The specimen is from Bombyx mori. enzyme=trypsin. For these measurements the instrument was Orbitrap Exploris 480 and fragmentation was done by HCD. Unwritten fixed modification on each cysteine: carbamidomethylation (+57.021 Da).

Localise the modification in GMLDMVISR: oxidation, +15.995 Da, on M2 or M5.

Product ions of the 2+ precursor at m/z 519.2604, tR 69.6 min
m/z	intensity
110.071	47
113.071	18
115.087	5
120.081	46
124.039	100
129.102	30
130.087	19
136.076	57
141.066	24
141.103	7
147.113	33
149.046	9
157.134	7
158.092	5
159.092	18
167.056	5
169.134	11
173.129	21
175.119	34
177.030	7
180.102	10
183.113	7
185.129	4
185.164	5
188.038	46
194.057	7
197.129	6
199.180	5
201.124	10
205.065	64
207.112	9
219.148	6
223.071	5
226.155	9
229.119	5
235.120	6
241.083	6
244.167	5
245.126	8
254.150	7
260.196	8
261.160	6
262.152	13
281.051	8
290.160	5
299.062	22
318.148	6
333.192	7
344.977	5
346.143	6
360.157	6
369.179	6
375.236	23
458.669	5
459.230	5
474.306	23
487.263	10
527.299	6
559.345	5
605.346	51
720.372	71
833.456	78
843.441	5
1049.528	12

Site = M2; peptide = GM[+15.9949]LDMVISR. What is seen for b2 at 205.065, y6 at 720.372 and y7 at 833.456 fits M2 and does not fit M5.

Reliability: 99%
Labelled peaks: b2-CH4SO 141.066; y1-NH3 158.092; y1 175.119; b2 205.065; y2-NH3 245.126; b3-CH4SO 254.150; y2 262.152; b3 318.148; int DMV 346.143; int LDM 360.157; b4-CH4SO 369.179; y3 375.236; int LDMV 459.230; y4 474.306; p-CH4SO²⁺ 487.263; y5 605.346; y6 720.372; y7 833.456